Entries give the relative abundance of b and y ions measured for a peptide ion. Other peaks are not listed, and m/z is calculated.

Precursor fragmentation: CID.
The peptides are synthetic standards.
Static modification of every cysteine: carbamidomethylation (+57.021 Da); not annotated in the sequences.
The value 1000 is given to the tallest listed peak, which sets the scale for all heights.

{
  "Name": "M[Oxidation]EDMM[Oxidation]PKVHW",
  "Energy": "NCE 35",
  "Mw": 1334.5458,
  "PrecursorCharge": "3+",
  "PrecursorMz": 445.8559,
  "ions": [[205.097, 284, "y1+"], [221.116, 15, "y3++"], [277.085, 72, "b2+"], [285.163, 23, "y4++"], [333.690, 226, "y5++"], [342.156, 78, "y2+"], [392.112, 91, "b3+"], [441.224, 2, "y3+"], [448.172, 1, "b7++"], [472.728, 583, "y7++"], [497.706, 22, "b8++"], [523.153, 9, "b4+"], [530.241, 1000, "y8++"], [566.235, 378, "b9++"], [569.319, 19, "y4+"], [594.762, 382, "y9++"], [666.372, 82, "y5+"], [670.188, 35, "b5+"], [767.241, 2, "b6+"], [813.408, 1, "y6+"], [895.336, 2, "b7+"], [994.404, 13, "b8+"]]
}

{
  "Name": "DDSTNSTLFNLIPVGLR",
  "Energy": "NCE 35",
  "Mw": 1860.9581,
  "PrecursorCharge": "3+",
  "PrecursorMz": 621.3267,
  "ions": [[175.119, 1, "y1+"], [222.650, 2, "y4++"], [231.061, 4, "b2+"], [271.176, 116, "y5++"], [288.203, 5, "y2+"], [318.093, 16, "b3+"], [327.719, 14, "y6++"], [345.224, 23, "y3+"], [384.261, 8, "y7++"], [441.282, 21, "y8++"], [444.293, 30, "y4+"], [514.816, 55, "y9++"], [533.184, 19, "b5+"], [541.346, 1000, "y5+"], [571.358, 21, "y10++"], [621.882, 1, "y11++"], [654.430, 146, "y6+"], [665.398, 16, "y12++"], [721.263, 14, "b7+"], [722.420, 13, "y13++"], [767.514, 200, "y7+"], [772.943, 61, "y14++"], [816.459, 15, "y15++"], [834.348, 22, "b8+"], [881.557, 41, "y8+"], [981.416, 14, "b9+"], [1028.625, 19, "y9+"], [1095.459, 14, "b10+"], [1208.543, 19, "b11+"], [1242.757, 1, "y11+"], [1321.627, 17, "b12+"]]
}

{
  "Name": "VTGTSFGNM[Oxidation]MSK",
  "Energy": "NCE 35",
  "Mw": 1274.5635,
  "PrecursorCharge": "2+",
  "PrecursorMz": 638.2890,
  "ions": [[201.123, 86, "b2+"], [234.145, 67, "y2+"], [258.145, 18, "b3+"], [342.146, 34, "y6++"], [359.193, 95, "b4+"], [365.185, 108, "y3+"], [415.680, 34, "y7++"], [446.225, 168, "b5+"], [459.196, 84, "y8++"], [509.720, 56, "y9++"], [512.221, 83, "y4+"], [538.231, 618, "y10++"], [588.755, 710, "y11++"], [593.293, 168, "b6+"], [626.264, 144, "y5+"], [650.314, 4, "b7+"], [683.285, 1000, "y6+"], [764.357, 40, "b8+"], [830.354, 841, "y7+"], [911.393, 31, "b9+"], [917.386, 522, "y8+"], [1018.433, 111, "y9+"], [1042.433, 87, "b10+"], [1075.455, 594, "y10+"], [1129.465, 113, "b11+"], [1176.502, 30, "y11+"]]
}